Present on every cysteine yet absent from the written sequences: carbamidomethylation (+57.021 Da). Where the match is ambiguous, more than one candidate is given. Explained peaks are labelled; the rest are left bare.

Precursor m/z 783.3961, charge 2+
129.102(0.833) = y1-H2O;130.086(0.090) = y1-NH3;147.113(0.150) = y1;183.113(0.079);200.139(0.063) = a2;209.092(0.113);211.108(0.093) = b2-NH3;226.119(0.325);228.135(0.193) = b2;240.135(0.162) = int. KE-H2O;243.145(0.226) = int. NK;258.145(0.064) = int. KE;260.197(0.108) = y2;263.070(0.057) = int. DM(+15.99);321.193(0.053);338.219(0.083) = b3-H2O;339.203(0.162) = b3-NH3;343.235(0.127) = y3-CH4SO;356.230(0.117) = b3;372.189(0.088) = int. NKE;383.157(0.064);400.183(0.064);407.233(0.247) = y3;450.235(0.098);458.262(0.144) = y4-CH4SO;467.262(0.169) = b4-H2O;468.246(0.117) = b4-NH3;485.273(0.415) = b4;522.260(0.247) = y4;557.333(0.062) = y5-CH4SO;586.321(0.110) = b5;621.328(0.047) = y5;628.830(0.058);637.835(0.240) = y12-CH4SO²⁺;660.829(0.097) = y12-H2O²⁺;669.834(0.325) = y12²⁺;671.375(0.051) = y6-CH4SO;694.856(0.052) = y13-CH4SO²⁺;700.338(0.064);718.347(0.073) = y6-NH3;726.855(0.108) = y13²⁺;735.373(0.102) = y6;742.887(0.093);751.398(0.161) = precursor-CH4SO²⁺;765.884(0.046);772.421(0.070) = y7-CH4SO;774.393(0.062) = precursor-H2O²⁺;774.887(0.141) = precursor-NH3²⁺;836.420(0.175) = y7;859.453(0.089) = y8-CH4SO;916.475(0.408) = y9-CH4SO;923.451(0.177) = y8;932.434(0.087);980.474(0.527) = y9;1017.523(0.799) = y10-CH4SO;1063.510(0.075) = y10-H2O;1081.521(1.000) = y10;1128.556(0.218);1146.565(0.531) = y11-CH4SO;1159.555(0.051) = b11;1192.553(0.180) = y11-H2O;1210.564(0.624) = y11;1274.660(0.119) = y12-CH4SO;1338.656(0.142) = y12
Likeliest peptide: LNKETGSTNVDM(+15.99)LK
Est. probability: 99%
Mods: oxidation on M12
Precursor mass error: +0.6 ppm
Cleavages seen: 13 of 13
Neutral mass: 1564.778 Da

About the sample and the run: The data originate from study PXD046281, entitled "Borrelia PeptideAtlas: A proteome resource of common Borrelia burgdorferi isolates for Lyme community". The analysed material came from Borreliella burgdorferi. Conditions of this sample: run type: fraction series; strain: B31-5A4; extract: total proteome, high pH reversed-phase fractionation; fraction: fraction 13.